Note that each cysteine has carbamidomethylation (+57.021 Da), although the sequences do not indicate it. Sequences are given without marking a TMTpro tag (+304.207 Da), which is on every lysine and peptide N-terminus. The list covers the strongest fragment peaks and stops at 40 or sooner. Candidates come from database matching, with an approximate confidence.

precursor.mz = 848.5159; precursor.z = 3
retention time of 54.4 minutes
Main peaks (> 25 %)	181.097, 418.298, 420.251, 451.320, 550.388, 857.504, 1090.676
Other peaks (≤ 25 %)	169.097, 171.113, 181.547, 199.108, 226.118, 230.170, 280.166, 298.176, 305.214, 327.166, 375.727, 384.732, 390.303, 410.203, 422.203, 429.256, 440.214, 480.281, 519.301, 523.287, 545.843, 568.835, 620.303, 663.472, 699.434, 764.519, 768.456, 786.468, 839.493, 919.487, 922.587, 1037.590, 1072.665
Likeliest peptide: IPPSSAPTVLSVPAGTTIVK - 99%
PTMs: only the fixed ones; Molecular formula: C104[13C]14H201N23[15N]4O33; Theoretical neutral mass: 2542.5231 Da; Residues the ladder does not order: P2-S4, P7-V12, P13-A14, G15-T16
Identified fragments: 169.097: internal AP; 171.113: internal PT-CO; 181.097: internal PT-H2O; 199.108: internal PT; 226.118: internal PAG; 280.166: internal PTV-H2O; 298.176: internal PTV; 305.214: whole tag; 327.166: internal PAGT; 390.303: a_1; 418.298: b_1; 440.214: internal PPSSA; 451.320: y_1; 545.843: y_8++; 550.388: y_2; 663.472: y_3; 699.434: b_4; 764.519: y_4; 768.456: b_5-H2O; 786.468: b_5; 839.493: b_6-H2O; 857.504: b_6; 922.587: y_6; 1037.590: b_8-H2O; 1072.665: y_8-H2O; 1090.676: y_8

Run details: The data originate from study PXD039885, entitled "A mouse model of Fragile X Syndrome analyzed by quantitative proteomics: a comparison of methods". The sample under study is from Mus musculus. The study compares seven quantitative proteomics strategies (label-free DDA, BoxCar, DIA, and several TMTpro methods including MS2, SPS-MS3, real-time search and complementary ion quantification) on cerebellum from wild type and Fmr1 knockout mice, a model of Fragile X Syndrome. Four biological replicates per genotype, each pooled from three mice, were prepared. In TMT runs all samples of both genotypes are multiplexed in one run. Conditions of this sample: material: cerebellum; tmt mix: wild type and Fmr1 knockout. Digestion was done with trypsin. Setup: Orbitrap Eclipse, HCD.